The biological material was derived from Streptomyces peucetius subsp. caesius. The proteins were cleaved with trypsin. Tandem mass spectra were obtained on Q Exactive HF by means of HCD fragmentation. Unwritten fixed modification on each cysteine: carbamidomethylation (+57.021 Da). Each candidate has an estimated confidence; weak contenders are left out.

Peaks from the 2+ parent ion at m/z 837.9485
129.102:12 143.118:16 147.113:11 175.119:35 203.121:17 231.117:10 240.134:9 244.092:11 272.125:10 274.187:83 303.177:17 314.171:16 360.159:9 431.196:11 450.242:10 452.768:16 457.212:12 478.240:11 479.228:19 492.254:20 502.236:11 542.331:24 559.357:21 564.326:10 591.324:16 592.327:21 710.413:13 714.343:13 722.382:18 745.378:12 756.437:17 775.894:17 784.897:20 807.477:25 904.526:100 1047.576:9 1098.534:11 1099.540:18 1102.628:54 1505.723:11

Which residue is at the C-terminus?
K (lysine).

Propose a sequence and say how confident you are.
MVEAAAPTPPPAPAGAVK, 0.99

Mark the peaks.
{"y(1)-H2O": 129.10, "y(1)": 147.11, "a(2)": 203.12, "b(2)": 231.12, "AAP internal": 240.13, "EAA internal": 272.13, "b(3)": 360.16, "b(4)": 431.20, "y(10)^2+": 452.77, "b(5)": 502.24, "y(6)": 542.33, "y(8)": 710.41, "y(9)": 807.48, "y(10)": 904.53, "y(12)": 1102.63}

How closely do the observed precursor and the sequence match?
Error in ppm: +0.8 (calculated m/z 837.9478).

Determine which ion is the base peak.
Assignment for m/z 904.526: y(10), i.e. the last 10 residues (PPPAPAGAVK), charge 1+.

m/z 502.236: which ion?
m/z: 502.236 | Ion: b(5) | Description: the first 5 residues (MVEAA), charge 1+